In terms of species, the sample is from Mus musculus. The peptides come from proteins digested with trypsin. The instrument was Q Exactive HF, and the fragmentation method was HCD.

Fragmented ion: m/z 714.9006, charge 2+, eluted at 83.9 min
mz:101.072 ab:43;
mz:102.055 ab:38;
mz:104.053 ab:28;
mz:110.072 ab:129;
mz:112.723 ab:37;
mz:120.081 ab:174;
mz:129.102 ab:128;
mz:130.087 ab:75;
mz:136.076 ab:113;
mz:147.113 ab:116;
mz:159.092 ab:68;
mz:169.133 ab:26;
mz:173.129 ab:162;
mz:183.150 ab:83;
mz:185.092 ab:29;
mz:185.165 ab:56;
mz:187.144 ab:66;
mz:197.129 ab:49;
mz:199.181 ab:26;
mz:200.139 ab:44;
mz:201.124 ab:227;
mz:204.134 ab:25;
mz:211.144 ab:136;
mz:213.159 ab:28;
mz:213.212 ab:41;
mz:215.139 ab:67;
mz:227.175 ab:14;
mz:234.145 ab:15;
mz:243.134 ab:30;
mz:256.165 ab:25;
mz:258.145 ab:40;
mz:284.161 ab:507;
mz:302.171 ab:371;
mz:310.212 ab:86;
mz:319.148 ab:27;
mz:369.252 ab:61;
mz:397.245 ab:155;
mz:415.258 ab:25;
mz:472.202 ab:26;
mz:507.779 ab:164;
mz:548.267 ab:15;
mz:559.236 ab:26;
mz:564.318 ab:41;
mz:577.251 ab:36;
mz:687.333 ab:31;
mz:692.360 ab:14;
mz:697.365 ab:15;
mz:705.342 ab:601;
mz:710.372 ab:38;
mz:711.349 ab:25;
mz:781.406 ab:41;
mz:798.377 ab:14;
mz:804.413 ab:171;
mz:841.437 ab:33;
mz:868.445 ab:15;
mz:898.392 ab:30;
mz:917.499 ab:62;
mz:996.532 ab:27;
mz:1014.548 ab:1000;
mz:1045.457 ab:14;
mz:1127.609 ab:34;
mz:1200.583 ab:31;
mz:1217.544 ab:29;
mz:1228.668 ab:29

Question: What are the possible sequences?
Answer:
#1 SLTLPIVPSSEASK: secure

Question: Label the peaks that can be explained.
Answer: immonium E 102.055, y(1)-H2O 129.102, y(1)-NH3 130.087, y(1) 147.113, int(VP-CO) 169.133, a(2) 173.129, int(LP-CO) 183.150, int(PS) 185.092, int(IV-CO) 185.165, int(LT-CO) 187.144, int(VP) 197.129, b(2) 201.124, int(LP) 211.144, int(IV) 213.159, int(LT) 215.139, y(2) 234.145, b(3)-H2O 284.161, b(3) 302.171, int(PIV) 310.212, b(4)-H2O 397.245, b(4) 415.258, int(PSSEA) 472.202, y(10)++ 507.779, int(PSSEAS) 559.236, y(11)++ 564.318, y(7)-H2O 687.333, y(7) 705.342, y(8) 804.413, y(9) 917.499, y(10)-H2O 996.532, y(10) 1014.548, y(12) 1228.668